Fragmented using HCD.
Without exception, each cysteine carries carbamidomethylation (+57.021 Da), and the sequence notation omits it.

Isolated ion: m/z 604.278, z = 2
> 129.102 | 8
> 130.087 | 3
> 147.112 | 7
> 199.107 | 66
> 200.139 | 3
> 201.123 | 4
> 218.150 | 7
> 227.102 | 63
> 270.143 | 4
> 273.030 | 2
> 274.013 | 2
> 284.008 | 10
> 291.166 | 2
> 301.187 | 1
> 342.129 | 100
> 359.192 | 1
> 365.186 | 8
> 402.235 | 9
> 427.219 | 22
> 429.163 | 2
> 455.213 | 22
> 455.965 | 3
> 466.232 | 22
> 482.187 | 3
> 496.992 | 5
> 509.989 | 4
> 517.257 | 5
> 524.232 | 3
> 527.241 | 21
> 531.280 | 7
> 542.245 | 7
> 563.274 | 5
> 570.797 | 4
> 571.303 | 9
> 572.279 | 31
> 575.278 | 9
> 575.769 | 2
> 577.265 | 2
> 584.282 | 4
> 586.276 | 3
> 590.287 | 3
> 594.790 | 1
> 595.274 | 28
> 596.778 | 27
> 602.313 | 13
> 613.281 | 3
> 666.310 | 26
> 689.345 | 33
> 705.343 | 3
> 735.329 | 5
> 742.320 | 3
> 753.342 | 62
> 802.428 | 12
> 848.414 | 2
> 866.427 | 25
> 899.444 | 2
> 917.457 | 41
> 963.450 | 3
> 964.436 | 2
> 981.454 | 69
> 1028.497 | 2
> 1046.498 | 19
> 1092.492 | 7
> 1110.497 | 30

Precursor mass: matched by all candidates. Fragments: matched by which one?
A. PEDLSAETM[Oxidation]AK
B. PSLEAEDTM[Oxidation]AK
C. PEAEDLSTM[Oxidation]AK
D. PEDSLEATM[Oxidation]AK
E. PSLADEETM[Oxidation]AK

Answer: A, PEDLSAETM[Oxidation]AK. Counting the matched b and y ions gives 16 for A, 7 for B, 8 for C, 13 for D and 8 for E.

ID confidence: 0.99
Fragment assignments: 129.102 [y1-H2O], 130.087 [y1-NH3], 147.112 [y1], 199.107 [a2], 200.139 [y2-H2O], 201.123 [y2-NH3], 218.150 [y2], 227.102 [b2], 301.187 [y3-CH4SO], 342.129 [b3], 365.186 [y3], 402.235 [y4-CH4SO], 427.219 [a4], 455.213 [b4], 466.232 [y4], 524.232 [b5-H2O], 531.280 [y5-CH4SO], 542.245 [b5], 572.279 [precursor-CH4SO²⁺], 577.265 [y5-H2O], 595.274 [y5], 602.313 [y6-CH4SO], 613.281 [b6], 666.310 [y6], 689.345 [y7-CH4SO], 735.329 [y7-H2O], 742.320 [b7], 753.342 [y7], 802.428 [y8-CH4SO], 848.414 [y8-H2O], 866.427 [y8], 917.457 [y9-CH4SO], 963.450 [y9-H2O], 964.436 [y9-NH3], 981.454 [y9], 1046.498 [y10-CH4SO], 1092.492 [y10-H2O], 1110.497 [y10]